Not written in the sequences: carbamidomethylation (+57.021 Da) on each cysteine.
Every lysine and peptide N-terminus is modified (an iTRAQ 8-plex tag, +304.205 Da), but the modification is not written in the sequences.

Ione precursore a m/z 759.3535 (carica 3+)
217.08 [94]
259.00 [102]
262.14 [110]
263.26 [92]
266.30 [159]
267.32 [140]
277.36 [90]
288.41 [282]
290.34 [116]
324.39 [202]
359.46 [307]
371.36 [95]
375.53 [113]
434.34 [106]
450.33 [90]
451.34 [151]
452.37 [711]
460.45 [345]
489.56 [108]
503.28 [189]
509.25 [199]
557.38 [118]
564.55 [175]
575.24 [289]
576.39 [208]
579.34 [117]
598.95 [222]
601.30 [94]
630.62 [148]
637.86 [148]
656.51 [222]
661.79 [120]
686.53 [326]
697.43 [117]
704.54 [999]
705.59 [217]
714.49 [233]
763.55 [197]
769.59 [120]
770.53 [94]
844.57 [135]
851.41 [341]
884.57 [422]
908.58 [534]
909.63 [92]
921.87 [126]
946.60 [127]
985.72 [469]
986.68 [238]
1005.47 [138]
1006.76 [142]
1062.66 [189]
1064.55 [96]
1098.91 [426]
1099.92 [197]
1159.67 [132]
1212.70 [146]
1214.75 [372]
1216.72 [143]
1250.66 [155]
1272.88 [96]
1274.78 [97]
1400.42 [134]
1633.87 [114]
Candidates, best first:
#1 FGM(ox)LDTNDGPGM(ox)EDTALR, probability 0.98
Theoretical neutral mass: 2275.0404 Da
Intensity explained: 53%
Backbone bonds with an ion: 13 of 17
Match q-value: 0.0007
Protein: Myosin phosphatase Rho-interacting protein (Mprip, Q9ERE6)
Position in protein: 599-616
Neutral mass: 2275.039 Da
Peak identities:
288.41 y2
359.46 y3
452.37 b1
460.45 y4
503.28 y9²⁺
557.38 y5-H2O
575.24 y5
656.51 b3
686.53 y6-H2O
704.54 y6
705.59 y6 13C
769.59 b4
851.41 y7
884.57 b5 or y16²⁺
908.58 y8
909.63 y8 13C
985.72 b6
986.68 b6 13C
1005.47 y9
1062.66 y10
1214.75 b8

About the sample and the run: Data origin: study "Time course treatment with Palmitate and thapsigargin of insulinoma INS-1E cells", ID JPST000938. Derived from Rattus rattus. Sample conditions: material: INS-1E insulinoma cells; strain: INS-1E. Enzyme used for proteolysis: trypsin. Acquisition details: instrument LTQ Orbitrap Velos, fragmentation CID. Fragments were measured at unit resolution, so match them within 0.5 m/z.